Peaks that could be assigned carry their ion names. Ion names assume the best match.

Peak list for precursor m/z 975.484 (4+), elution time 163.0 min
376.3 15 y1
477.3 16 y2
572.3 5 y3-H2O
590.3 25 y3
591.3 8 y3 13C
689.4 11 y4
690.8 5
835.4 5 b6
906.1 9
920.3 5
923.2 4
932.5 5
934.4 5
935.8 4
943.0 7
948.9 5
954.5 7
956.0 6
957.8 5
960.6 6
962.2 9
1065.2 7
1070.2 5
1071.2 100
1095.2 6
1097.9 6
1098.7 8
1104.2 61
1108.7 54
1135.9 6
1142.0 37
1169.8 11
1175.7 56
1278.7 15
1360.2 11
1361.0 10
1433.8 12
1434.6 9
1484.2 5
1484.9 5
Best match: [TMT6plex]-FSDAGQPM[Oxidation]SFVLEFHFEPNEYFTNEVLTK[TMT6plex] as its M+1 isotope (confidence 0.70); alternatively [TMT6plex]-FSDAGQPM[Oxidation]SFVLEFHFEPN[Deamidated]EYFTNEVLTK[TMT6plex] (confidence 0.05)
Measured neutral mass: 3897.907 Da (M+1 peak)

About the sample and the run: The sample was obtained from Homo sapiens. Digest: trypsin. Instrument = Orbitrap Fusion; fragmentation = CID. Fragment m/z values are accurate only to about 0.5.